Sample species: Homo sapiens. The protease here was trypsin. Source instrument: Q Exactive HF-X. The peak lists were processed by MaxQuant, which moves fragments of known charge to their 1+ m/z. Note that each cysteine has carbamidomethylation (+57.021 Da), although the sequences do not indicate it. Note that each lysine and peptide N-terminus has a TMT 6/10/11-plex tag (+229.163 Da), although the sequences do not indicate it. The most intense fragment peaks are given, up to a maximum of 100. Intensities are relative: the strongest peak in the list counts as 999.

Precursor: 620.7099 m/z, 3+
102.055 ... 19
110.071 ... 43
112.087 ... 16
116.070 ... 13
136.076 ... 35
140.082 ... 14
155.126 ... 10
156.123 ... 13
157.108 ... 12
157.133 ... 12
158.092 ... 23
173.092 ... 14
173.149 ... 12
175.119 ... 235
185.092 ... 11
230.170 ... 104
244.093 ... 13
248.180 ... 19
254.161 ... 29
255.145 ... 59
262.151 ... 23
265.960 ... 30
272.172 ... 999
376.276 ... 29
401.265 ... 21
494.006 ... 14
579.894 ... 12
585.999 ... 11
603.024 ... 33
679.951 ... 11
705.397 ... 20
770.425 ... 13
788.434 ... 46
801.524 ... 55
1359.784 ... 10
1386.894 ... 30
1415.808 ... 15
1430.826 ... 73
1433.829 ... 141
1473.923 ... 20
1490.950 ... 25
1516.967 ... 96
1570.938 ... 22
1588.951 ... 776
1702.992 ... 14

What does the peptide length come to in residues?
It has 10 residues.

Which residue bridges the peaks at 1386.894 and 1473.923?
Subtraction gives 87.029, which matches the residue mass of serine (S) (87.032).

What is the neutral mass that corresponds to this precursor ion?
1859.108 Da, calculated as (m/z − 1.00728) × 3.

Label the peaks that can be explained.
175.119 [y1 +R], 272.172 [y2 +P], 801.524 [b3 +VKD], 401.265 [b3^2+], 579.894 [b4^2+ +K], 1386.894 [b6 +VE], 1473.923 [b7 +S], 1588.951 [b8 +D], 157.108 [y1-18], 158.092 [y1-17], 254.161 [y2-18], 255.145 [y2-17], 1570.938 [b8-18], 102.055 [immonium E], 112.087 [immonium R-17], 230.170 [tag ion]

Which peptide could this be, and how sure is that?
VKDKVESDPR (prob. 99%)

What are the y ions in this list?
y1 and y2.

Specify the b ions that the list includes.
b3, b4, b6, b7 and b8.

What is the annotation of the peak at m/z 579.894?
At m/z 579.894 the ion is b4^2+, which denotes the first 4 residues (VKDK), charge 2+.

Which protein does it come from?
Transcription elongation regulator 1 (TCERG1, O14776), residues 817 to 826.